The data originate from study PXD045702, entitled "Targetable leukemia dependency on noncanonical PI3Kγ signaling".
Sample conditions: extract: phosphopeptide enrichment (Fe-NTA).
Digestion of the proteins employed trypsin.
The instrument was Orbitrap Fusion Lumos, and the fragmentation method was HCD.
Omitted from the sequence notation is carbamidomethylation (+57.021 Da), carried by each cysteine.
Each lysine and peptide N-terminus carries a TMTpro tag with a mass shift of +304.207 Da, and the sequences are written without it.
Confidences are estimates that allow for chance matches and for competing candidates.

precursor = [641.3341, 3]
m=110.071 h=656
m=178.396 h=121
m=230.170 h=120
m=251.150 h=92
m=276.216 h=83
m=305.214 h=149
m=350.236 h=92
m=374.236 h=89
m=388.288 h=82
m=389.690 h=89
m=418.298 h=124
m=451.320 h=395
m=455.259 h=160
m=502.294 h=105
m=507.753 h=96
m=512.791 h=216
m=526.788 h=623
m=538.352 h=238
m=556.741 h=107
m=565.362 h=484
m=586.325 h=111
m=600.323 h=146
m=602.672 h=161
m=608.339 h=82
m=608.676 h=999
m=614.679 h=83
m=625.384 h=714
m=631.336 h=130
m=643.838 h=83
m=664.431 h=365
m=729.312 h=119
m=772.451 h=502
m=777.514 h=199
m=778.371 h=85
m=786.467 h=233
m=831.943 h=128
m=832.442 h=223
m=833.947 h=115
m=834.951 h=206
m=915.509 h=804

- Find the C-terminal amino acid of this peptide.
  Lysine, symbol K.

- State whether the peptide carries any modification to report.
  Yes, the peptide has phosphorylation on S3.

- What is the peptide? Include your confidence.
  LIS[+79.9663]GEEHFSSK
Assignment confidence: 0.99
Also possible: n/a

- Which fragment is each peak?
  {"y(1)": 451.32, "y(2)": 538.35, "y(3)": 625.38, "y(4)": 772.45, "y(5)^2+": 455.26, "b(1)": 418.30, "b(5)-H3PO4": 786.47, "b(6)-H3PO4": 915.51, "b(7)-H3PO4^2+": 526.79, "b(8)-H3PO4^2+": 600.32, "b(9)-H3PO4^2+": 643.84, "precursor-H3PO4^3+": 608.68, "imm H": 110.07, "cleaved tag": 305.21}

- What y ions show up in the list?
  y1, y2, y3, y4 and y5.

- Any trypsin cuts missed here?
  No.

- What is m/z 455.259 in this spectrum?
  m/z 455.259 is due to y(5)^2+, that is, the last 5 residues (HFSSK), charge 2+.